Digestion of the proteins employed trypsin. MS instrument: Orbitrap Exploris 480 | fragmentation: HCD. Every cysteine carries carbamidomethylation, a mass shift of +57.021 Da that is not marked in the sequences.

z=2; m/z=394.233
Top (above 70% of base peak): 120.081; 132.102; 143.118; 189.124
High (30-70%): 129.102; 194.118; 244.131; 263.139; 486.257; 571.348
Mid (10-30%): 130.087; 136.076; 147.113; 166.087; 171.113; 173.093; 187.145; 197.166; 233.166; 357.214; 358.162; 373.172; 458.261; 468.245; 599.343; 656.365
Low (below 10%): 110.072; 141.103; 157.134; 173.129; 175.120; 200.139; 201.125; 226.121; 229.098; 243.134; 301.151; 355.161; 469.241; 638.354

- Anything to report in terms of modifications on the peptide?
  No, none to report.

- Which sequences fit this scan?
  1. KDELIGI 98%

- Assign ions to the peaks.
  132.102: y1, 189.124: y2, 244.131: b2, 373.172: b3, 486.257: b4, 599.343: b5, 656.365: b6, 171.113: y2-H2O, 226.121: b2-H2O, 355.161: b3-H2O, 468.245: b4-H2O, 638.354: b6-H2O, 458.261: a4, 571.348: a5, 358.162: internal DEL